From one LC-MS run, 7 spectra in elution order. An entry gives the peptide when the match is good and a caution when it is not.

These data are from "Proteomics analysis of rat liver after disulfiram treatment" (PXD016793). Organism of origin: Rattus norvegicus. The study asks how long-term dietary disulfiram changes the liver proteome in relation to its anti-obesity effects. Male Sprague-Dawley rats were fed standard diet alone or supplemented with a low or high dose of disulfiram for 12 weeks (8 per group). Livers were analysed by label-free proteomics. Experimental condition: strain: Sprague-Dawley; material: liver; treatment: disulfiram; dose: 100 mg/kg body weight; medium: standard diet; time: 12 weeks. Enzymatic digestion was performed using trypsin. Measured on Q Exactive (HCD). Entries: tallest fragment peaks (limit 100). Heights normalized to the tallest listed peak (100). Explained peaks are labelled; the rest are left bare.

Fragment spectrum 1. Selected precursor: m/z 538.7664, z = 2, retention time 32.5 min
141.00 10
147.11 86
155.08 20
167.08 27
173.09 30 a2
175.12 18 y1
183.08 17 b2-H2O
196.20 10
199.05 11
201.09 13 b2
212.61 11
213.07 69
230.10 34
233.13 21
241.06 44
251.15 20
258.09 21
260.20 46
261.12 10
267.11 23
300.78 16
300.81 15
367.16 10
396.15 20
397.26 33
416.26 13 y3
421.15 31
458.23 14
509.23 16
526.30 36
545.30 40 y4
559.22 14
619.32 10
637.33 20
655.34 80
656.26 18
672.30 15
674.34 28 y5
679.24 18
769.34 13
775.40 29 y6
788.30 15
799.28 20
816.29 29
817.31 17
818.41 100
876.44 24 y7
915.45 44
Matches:
1) EATTEQ[+0.9840]QLR (95%)
Formula: C43H73N13O19
Mass error: +3.4 ppm
Stretches of unproven order: E1-A2, Q7-L8

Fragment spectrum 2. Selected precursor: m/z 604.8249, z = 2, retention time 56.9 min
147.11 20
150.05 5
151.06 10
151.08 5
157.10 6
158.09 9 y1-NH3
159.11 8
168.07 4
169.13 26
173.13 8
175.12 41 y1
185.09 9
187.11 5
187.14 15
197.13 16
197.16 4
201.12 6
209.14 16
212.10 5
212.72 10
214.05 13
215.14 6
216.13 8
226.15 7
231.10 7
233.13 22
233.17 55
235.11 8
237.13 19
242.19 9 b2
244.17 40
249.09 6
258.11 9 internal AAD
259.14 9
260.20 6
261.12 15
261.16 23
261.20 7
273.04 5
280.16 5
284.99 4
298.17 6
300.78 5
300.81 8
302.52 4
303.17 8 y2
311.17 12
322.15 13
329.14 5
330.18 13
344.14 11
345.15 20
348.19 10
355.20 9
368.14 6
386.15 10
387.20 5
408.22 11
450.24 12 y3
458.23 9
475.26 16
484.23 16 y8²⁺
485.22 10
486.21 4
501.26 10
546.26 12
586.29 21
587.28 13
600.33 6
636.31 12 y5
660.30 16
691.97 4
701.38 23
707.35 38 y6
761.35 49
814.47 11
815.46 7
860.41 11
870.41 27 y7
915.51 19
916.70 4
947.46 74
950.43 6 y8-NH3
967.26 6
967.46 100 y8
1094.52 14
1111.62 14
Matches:
1) LKPYAADFQR (99%)
Formula: C56H85N15O15
Mass error: +0.2 ppm
Stretches of unproven order: L1-K2, A6-D7

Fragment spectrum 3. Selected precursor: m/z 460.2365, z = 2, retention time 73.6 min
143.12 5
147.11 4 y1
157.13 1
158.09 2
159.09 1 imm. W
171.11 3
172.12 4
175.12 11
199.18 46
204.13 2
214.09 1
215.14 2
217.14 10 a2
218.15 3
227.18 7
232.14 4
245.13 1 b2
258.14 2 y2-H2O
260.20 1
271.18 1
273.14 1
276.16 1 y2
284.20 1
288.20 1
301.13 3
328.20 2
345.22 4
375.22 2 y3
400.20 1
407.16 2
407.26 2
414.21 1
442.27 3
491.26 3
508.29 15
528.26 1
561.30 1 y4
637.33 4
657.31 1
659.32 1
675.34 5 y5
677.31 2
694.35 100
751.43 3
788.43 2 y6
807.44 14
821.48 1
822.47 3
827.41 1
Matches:
1) MINWVEK (90%)
Formula: C42H66N10O11S
Mass error: -5.3 ppm
Stretches of unproven order: none

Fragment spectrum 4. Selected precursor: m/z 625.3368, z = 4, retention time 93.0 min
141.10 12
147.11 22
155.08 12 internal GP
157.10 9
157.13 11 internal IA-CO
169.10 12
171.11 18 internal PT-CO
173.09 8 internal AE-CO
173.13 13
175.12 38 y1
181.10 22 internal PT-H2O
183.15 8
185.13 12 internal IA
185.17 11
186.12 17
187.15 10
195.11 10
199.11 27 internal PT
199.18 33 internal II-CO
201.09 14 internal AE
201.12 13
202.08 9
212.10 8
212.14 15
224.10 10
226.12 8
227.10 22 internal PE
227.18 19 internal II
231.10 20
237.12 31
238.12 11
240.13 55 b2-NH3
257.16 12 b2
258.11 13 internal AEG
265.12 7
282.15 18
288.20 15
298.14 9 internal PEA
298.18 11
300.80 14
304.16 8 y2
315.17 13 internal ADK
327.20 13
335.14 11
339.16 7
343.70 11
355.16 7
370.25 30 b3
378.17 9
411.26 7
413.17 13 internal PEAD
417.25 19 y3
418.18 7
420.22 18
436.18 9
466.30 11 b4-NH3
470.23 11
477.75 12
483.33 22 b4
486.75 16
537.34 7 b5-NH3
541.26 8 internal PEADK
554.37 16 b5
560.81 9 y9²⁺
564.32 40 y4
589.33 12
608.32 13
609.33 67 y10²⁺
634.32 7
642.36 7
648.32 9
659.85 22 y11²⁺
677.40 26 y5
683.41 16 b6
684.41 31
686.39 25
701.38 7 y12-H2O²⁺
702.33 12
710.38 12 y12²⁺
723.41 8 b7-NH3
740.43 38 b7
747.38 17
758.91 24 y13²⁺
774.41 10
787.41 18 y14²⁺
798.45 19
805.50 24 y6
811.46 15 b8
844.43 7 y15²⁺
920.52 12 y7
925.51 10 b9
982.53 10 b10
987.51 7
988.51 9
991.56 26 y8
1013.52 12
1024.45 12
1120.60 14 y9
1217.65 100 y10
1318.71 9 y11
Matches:
1) [+57.0215]-AKIIAEGANGPTTPEADKIFLER (50%)
2) AK[+57.0215]IIAEGANGPTTPEADKIFLER (25%)
3) anything else (25%)
Too few site-determining ions to place the modification firmly.

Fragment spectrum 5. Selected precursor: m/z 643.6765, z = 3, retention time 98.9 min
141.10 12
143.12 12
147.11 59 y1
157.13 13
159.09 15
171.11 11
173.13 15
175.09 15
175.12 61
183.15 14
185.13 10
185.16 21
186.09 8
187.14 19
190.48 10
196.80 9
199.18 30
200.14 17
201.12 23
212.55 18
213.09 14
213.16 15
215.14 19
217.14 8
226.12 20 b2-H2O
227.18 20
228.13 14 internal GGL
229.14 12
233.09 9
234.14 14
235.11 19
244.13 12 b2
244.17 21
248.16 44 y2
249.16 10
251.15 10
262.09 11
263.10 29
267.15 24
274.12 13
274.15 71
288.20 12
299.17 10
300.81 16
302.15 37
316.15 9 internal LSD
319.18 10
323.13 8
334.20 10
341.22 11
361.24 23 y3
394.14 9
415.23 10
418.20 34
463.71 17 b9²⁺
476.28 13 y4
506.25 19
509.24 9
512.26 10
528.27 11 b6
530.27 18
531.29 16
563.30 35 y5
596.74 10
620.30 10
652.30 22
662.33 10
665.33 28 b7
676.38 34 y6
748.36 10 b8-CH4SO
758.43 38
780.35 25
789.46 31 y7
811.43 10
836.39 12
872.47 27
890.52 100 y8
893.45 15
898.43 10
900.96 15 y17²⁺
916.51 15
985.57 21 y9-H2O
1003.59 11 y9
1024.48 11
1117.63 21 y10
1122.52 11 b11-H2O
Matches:
1) KN[+0.9840]GGLGHM[+15.9949]NITLLSDLTK (95%)
Formula: C82H141N23O28S
Mass error: +2.0 ppm
Stretches of unproven order: G3-G6

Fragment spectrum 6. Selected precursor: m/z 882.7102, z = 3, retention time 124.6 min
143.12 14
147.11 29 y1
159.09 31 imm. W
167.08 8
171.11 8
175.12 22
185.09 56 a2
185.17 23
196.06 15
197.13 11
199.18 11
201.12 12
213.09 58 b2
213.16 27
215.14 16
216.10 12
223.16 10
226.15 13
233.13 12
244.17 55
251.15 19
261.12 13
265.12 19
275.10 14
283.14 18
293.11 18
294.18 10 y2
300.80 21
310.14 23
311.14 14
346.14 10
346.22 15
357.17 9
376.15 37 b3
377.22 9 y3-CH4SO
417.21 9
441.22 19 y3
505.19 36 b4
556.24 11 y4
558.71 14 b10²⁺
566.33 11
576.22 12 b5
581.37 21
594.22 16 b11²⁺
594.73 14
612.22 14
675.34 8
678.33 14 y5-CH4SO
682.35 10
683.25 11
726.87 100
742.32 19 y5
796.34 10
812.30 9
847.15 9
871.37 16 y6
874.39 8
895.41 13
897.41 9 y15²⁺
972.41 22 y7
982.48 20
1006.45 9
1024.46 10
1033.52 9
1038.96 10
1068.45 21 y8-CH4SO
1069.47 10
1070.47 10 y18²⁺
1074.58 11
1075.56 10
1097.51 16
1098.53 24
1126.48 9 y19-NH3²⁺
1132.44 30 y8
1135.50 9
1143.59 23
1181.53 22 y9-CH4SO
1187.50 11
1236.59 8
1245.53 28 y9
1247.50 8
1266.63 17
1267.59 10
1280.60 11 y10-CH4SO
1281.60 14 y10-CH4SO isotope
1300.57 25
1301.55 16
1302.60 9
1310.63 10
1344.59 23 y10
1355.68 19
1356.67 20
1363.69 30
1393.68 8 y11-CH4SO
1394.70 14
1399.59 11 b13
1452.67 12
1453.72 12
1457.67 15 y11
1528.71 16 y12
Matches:
1) DPYEAC[+57.0215]DGAHALVIC[+57.0215]TEWDM[+15.9949]FK picked at isotope +2 (99%)
Formula: C115H166N28O38S3
Stretches of unproven order: D1-P2, C6-D7, G8-H10

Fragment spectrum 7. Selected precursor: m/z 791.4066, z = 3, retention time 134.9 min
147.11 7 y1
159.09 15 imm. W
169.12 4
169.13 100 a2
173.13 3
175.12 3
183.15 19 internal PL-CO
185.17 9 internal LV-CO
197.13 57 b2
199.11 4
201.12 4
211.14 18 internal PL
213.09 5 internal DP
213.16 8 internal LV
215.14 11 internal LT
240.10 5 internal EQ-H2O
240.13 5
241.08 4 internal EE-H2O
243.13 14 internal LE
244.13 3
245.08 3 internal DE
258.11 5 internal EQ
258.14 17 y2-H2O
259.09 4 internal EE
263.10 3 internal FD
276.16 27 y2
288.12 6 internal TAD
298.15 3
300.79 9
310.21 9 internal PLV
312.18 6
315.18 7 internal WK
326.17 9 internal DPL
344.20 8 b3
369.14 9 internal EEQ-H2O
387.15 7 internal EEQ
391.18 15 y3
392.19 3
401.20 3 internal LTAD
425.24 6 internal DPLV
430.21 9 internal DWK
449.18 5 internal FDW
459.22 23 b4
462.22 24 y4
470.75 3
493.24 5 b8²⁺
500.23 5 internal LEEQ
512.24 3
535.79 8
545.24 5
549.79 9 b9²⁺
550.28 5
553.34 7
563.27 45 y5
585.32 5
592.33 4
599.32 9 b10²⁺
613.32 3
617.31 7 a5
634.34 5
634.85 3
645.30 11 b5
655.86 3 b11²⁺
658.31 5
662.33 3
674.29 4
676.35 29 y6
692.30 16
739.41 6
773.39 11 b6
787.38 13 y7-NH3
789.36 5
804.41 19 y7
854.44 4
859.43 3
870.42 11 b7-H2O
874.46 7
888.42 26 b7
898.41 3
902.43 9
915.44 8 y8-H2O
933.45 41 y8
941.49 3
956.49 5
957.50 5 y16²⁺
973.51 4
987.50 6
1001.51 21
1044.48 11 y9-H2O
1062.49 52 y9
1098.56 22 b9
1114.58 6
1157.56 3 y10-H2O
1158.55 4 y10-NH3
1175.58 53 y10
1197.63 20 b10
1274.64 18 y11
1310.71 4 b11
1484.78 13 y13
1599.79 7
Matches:
1) PVFDWKDPLVLEEQLTADEK (99%)
Formula: C109H166N24O35
Mass error: +1.4 ppm
Stretches of unproven order: P1-V2